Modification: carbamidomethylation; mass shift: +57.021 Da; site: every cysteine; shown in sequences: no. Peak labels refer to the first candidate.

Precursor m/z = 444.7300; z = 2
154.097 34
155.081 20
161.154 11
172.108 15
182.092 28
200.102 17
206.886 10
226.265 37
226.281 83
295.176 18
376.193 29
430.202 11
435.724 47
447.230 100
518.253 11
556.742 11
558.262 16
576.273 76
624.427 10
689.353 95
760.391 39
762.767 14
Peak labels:
y3 +SNR	376.19
y4 +A	447.23
y5 +E	576.27
y6 +L	689.35
b2 +AQ	200.10
y4-NH3	430.20
y5-H2O	558.26
b2-H2O	182.09
b3-H2O	295.18
a2	172.11
prec-H2O 2+	435.72
ID: AQLEASNR
Confidence: high, 85%
Lower-ranked matches: QALEASNR - very low, 10%
Monoisotopic mass: 887.4461 Da
Precursor mass error: -0.7 ppm
Backbone bonds with an ion: 4 of 7
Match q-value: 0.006
Protein: PPM-type phosphatase domain-containing protein (CHLRE_01g009700v5, A0A2K3E5C0)
Residues: 830-837
Organism: Chlamydomonas reinhardtii
Measured neutral mass: 887.445 Da

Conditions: The study's record names Synechocystis sp. PCC 6803 and Chlamydomonas reinhardtii. Recorded for this sample: extract: co-immunoprecipitation eluate, in-gel trypsin digest. The digestion used trypsin. Frag. method: HCD.